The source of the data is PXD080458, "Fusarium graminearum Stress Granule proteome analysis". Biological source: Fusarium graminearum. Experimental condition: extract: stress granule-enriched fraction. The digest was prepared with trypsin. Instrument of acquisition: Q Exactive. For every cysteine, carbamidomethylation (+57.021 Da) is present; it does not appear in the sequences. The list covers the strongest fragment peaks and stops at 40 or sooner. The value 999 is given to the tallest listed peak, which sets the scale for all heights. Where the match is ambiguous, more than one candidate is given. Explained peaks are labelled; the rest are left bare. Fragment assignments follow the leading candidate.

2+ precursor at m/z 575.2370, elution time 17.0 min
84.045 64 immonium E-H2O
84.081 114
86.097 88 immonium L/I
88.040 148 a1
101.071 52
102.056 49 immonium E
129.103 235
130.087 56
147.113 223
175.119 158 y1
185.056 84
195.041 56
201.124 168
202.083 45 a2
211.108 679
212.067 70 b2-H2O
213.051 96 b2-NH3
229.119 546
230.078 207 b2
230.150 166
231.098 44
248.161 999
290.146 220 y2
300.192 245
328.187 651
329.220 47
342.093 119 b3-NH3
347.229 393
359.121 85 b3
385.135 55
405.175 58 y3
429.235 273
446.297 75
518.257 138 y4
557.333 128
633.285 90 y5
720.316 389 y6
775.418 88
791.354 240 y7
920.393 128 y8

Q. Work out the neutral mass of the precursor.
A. Take the m/z, subtract 1.00728, multiply what remains by 2, and you get 1148.459 Da.

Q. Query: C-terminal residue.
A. Arginine, i.e. R.

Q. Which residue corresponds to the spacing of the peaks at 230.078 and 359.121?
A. The gap amounts to 129.043; the matching residue is glutamate (E) at residue mass 129.043.

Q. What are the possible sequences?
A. DNEASDLDDR
Match confidence: 0.99

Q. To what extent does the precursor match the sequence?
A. The m/z calculates to 575.2364, so the error is +1.1 ppm.

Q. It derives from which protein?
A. Endosomal/vacuolar adapter protein YPT35 (FUG_LOCUS392074, A0A2H3GJF8, Gibberella zeae), residues 98 to 107.

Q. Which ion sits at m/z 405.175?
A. For m/z 405.175, the assignment is y3: the last 3 residues (DDR), charge 1+.

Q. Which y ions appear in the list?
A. y1, y2, y3, y4, y5, y6, y7 and y8.